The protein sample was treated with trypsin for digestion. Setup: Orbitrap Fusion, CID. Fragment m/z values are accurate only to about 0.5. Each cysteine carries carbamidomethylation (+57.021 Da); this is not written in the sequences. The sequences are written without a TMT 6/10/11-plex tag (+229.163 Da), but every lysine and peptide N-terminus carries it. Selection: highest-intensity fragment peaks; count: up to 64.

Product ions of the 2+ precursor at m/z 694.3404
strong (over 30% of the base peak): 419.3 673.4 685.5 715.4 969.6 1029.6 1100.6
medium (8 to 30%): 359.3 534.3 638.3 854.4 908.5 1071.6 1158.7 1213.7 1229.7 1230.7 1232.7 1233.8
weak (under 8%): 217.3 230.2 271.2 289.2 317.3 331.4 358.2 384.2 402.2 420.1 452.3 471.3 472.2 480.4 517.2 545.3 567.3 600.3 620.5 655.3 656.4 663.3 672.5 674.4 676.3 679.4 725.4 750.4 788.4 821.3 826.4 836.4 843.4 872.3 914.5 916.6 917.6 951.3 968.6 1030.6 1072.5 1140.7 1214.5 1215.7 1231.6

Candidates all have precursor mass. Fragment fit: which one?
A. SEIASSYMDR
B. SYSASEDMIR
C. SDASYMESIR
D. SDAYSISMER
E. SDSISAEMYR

Candidate B. Count of matched b and y ions: 4 for A, 16 for B, 4 for C, 3 for D and 3 for E.

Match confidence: 0.99
Explained peaks: y2-17 271.2; a1 289.2; b1 317.3; y3 419.3; y3 M+1 420.1; a2 452.3; b2 480.4; y4-17 517.2; y4 534.3; b3 567.3; b4-18 620.5; b4 638.3; y5 663.3; p-18^2+ 685.5; b5 725.4; y6 750.4; y7 821.3; b6-18 836.4; b6 854.4; y8 908.5; b7 969.6; y9 1071.6; b8 1100.6; b9 1213.7; b9 M+1 1214.5